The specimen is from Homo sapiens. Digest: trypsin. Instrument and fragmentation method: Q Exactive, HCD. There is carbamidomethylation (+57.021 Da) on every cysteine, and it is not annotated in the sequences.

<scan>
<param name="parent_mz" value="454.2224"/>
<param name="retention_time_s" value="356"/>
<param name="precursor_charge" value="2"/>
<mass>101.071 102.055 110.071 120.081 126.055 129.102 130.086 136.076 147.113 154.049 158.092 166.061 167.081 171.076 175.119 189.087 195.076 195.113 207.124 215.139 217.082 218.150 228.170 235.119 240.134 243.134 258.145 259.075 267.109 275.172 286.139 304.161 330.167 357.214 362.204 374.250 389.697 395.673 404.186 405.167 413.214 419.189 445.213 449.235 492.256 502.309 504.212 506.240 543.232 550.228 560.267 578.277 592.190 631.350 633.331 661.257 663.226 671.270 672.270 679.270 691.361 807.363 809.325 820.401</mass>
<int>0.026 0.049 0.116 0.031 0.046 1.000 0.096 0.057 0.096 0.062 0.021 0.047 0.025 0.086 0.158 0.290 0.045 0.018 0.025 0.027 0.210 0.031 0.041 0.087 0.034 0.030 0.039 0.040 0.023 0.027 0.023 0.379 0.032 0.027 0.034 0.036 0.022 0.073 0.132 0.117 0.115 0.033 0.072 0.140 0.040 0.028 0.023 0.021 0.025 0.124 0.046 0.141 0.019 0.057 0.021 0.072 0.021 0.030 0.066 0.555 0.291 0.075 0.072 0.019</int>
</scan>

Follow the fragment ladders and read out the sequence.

Precursor record: m/z 454.2224 | charge 2+ | neutral mass 906.430 Da.

The y series goes from the C-terminus, and its starting value is water plus a proton (19.018):
y1 175.119: +156.101 = R
y3 449.235: +274.116 = maybe H + H
y4 578.277: +129.042 = E
y5 691.361: +113.084 = L/I
y6 820.401: +129.040 = E
Step from the final y ion to the whole peptide (MH+): 87.04 = S

b ladder, starting at 1.007 for a proton, read from the N-terminus:
b2 217.082: +216.075 = possibly D + T, or E + S (order not shown)
b3 330.167: +113.085 = L/I

Reading, N- to C-terminus: SELE(274.116 Da)R (unresolved stretches are given as masses). Any L could be I.

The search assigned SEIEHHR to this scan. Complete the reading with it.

HH accounts for the 274.116 gap (calc. 274.118).
Peptide mass: 906.431 Da (calculated).

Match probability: 95%
Fragment annotation:
175.119	y1
449.235	y3
578.277	y4
691.361	y5
820.401	y6
217.082	b2
330.167	b3
158.092	y1-NH3
560.267	y4-H2O
189.087	a2
445.213	prec-H2O(2+)
102.055	imm E
110.071	imm H